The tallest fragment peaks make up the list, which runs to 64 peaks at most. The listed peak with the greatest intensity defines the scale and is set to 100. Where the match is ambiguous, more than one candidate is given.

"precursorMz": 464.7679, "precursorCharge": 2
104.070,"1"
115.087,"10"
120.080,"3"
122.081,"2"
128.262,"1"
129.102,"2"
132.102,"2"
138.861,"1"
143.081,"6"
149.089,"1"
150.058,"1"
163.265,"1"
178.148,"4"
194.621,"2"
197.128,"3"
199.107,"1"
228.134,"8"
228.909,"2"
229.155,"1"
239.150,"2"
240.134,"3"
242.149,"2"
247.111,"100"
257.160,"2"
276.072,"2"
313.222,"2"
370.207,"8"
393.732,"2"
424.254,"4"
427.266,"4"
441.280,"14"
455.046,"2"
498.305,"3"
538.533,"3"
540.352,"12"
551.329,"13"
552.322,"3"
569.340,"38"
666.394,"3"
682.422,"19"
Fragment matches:
ion	m/z
y1 +M	150.058
y2 +P	247.111
y7^2+	393.732
b2 +AA	143.081
b3 +V	242.149
b4 +Q	370.207
b5 +K	498.305
b6 +A	569.340
b7 +I	682.422
b6-H2O	551.329
a2	115.087
internal-VQ	228.134
internal-QK	257.160
internal-KAI	313.222
internal-AVQK	427.266
internal-QKAI	441.280
Plausible peptides:
#1 AAVQKAIPM: almost certain
PTMs: none; Intensity explained: 79%; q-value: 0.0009; Precursor neutral mass: 927.521 Da; Residues whose order the peaks leave open: none

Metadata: The sample was prepared from Homo sapiens. The sample: strain: CD4.221 HLA-C*03:03 transfectant; material: B cell line cells; treatment: HIV-1 NL4-3 infection; extract: HLA class I-bound peptides (W6/32 immunoprecipitation). Prep note: protease digestion skipped. The spectra were recorded on Orbitrap Fusion Lumos.